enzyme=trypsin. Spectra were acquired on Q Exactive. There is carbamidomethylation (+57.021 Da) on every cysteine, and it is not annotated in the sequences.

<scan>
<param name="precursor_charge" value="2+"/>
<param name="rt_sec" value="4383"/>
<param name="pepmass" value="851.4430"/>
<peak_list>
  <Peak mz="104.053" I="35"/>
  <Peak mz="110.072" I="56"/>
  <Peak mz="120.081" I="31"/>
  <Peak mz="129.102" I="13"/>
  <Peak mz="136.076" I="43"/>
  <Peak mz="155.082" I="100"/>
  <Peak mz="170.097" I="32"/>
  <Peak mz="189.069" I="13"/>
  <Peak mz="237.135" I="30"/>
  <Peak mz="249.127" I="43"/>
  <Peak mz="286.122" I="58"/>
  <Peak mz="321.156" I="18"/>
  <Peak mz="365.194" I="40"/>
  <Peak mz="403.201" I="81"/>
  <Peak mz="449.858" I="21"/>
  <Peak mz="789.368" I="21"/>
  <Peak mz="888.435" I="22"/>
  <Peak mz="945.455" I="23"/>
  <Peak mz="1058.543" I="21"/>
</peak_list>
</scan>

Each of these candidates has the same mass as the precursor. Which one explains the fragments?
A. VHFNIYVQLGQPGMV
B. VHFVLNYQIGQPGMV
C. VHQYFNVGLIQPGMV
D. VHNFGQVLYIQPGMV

C, VHQYFNVGLIQPGMV.

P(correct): 99%
Fragment matches: {"Imm-M": 104.053, "Imm-H": 110.072, "Imm-F": 120.081, "Imm-Y": 136.076, "internal-PG": 155.082, "internal-GM": 189.069, "b2": 237.135, "y2": 249.127, "internal-PGM": 286.122, "b3": 365.194, "y4": 403.201, "b6": 789.368, "b7": 888.435, "b8": 945.455, "b9": 1058.543}